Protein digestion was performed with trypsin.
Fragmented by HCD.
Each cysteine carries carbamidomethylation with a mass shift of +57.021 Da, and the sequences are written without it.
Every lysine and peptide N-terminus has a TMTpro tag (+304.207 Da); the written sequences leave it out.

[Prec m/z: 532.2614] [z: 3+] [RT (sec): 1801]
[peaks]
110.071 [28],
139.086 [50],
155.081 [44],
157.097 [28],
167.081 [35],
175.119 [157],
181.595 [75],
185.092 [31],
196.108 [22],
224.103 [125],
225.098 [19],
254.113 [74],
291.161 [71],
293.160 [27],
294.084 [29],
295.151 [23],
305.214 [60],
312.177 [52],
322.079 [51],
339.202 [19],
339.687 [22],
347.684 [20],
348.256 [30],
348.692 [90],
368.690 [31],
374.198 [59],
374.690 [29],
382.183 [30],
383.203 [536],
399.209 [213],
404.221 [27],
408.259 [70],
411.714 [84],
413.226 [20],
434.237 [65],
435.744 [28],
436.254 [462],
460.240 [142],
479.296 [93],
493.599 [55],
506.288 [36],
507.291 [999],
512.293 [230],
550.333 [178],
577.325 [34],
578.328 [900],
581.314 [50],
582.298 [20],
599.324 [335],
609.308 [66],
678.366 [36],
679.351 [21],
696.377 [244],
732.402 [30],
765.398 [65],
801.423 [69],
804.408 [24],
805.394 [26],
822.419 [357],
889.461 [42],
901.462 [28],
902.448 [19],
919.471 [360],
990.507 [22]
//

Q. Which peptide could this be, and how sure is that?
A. MAAPGS(+79.97)PSLSHR (confidence 99%)

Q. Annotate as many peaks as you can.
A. immonium H at 110.071; PG internal at 155.081; PS-28 internal at 157.097; PS-18 internal at 167.081; y1 at 175.119; PS internal at 185.092; SH internal at 225.098; y5-18^2 at 291.161; y2-17 at 295.151; intact tag at 305.214; y2 at 312.177; PGS(+79.97) internal at 322.079; y6-18^2 at 339.687; y6^2 at 348.692; y3-17 at 382.183; y7-98^2 at 383.203; y3 at 399.209; a1 at 408.259; y8-98^2 at 411.714; b1 at 436.254; y9-98^2 at 460.240; a2 at 479.296; b2 at 507.291; y4 at 512.293; a3 at 550.333; b3 at 578.328; y5-18 at 581.314; y5-17 at 582.298; y5 at 599.324; y6-18 at 678.366; y6-17 at 679.351; y6 at 696.377; b5 at 732.402; y7-98 at 765.398; b6-98 at 801.423; y8-98 at 822.419; y9-98 at 919.471; y10-98 at 990.507

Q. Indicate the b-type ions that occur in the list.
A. b1, b2, b3 and b5.